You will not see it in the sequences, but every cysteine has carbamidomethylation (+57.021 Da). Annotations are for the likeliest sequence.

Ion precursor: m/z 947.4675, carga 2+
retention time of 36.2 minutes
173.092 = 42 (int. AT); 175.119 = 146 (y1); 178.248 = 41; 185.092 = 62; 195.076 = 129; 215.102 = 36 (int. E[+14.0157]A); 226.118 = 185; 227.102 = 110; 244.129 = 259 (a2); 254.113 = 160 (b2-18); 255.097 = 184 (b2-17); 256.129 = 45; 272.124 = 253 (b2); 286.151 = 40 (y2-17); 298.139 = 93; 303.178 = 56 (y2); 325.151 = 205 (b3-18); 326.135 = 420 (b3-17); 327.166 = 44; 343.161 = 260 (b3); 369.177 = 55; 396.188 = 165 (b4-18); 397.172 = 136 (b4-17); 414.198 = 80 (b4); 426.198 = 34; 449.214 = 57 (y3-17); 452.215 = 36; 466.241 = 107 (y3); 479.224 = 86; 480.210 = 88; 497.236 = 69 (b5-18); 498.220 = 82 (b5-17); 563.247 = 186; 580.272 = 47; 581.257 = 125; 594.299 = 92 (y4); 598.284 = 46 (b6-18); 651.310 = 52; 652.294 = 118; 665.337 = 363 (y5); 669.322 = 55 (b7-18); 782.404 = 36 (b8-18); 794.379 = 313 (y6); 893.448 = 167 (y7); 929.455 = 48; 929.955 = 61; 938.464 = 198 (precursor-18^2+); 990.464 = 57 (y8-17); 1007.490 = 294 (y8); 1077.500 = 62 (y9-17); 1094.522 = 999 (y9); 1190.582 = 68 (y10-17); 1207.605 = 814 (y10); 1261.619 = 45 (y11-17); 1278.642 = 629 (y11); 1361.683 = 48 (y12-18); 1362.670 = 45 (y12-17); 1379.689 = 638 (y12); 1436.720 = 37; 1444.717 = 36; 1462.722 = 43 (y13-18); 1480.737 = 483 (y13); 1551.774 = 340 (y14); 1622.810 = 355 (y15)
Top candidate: QE[+14.0157]AATTALSNVEAQYQR (good)
Monoisotopic mass: 1892.9228 Da | Precursor mass error: -1.3 ppm | Order taken from the database: Q1-E2

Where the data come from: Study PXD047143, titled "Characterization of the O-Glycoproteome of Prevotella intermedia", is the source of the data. The sample analysed here came from Prevotella intermedia ATCC 25611 = DSM 20706. The sample: strain: ATCC 25611. Digest: trypsin. Run on Orbitrap Fusion Lumos.